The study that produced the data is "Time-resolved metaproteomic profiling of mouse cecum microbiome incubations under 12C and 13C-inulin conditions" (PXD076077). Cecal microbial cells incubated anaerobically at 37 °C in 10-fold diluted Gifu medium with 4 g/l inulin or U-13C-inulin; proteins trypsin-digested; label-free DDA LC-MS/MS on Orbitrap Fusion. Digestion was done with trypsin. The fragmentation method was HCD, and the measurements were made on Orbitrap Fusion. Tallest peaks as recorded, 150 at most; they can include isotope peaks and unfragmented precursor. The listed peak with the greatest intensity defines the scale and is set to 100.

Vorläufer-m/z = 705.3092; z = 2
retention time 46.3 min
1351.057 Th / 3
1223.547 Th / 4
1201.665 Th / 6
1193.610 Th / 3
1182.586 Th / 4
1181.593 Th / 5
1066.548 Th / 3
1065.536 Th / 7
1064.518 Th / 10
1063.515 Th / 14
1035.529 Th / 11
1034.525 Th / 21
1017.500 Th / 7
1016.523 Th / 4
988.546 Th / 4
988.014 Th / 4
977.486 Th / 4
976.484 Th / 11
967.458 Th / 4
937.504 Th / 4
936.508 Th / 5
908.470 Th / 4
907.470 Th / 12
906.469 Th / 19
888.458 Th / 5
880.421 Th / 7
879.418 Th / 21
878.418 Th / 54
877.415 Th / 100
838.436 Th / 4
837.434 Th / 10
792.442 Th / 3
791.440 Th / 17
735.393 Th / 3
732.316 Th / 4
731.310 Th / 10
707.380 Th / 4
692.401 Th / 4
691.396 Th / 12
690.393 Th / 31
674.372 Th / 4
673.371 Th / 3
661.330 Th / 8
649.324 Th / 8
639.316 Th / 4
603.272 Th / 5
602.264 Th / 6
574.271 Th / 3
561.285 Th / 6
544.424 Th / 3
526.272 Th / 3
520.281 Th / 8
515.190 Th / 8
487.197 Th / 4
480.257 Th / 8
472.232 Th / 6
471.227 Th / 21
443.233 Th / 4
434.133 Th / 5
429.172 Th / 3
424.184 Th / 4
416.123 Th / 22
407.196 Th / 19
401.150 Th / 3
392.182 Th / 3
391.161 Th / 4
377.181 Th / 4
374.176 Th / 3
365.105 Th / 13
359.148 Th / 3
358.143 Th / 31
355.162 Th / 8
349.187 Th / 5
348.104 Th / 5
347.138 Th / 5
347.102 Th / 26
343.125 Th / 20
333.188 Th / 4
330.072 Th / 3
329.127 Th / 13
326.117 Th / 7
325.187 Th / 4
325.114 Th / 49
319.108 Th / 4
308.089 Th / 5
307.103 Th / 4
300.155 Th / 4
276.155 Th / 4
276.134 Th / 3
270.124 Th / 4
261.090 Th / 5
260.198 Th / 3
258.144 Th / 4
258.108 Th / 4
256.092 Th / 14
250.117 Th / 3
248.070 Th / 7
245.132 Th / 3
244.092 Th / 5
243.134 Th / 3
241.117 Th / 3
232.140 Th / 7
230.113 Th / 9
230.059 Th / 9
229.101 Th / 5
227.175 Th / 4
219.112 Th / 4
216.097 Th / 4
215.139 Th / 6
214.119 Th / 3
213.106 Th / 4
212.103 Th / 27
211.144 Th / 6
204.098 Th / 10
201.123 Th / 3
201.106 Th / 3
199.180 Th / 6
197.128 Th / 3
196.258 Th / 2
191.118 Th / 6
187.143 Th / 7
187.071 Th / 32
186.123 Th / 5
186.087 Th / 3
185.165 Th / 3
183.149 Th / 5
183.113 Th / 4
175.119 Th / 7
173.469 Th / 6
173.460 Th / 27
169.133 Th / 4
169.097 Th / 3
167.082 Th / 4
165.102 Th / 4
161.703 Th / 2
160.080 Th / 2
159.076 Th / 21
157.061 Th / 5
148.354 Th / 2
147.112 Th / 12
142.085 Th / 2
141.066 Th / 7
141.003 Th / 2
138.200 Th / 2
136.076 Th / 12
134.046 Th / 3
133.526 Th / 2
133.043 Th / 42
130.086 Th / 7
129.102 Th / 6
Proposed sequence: DAC(cam)SVPMEIMEK
Match confidence: high
Modified residues: carbamidomethylation on C3
Formula: C57H96N14O21S3
Theoretical neutral mass: 1408.6037 Da
Intensity explained: 44%
Backbone bonds with an ion: 9 of 11
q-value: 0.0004
Ion assignments: 877.415 (y7) | 878.418 (y7 isotope) | 133.043 (imm. C(cam)) | 187.071 (b2) | 358.143 (int PME) | 347.102 (b3) | 416.123 (b4-H2O) | 879.418 (y7 2nd isotope) | 471.227 (int PMEI) | 159.076 (a2) | 407.196 (y3) | 1063.515 (y9) | 329.127 (int C(cam)SV-H2O) | 147.112 (y1) | 976.484 (y8) | 731.310 (int PMEIME) | 1064.518 (y9 isotope) | 649.324 (y5) | 520.281 (y4) | 515.190 (b5-H2O) | 880.421 (y7 3rd isotope) | 130.086 (y1-NH3) | 472.232 (int PMEI isotope) | 602.264 (int PMEIM) | 129.102 (y1-H2O) | 434.133 (b4) | 347.138 (int C(cam)SV) | 348.104 (b3 isotope) | 603.272 (int PMEIM isotope) | 1223.547 (y10) | 732.316 (int PMEIME isotope) | 258.144 (y2-H2O) | 276.155 (y2) | 977.486 (y8 isotope) | 319.108 (a3) | 374.176 (int MEI) | 359.148 (int PME isotope) | 134.046 (imm. C(cam) isotope) | 160.080 (a2 isotope)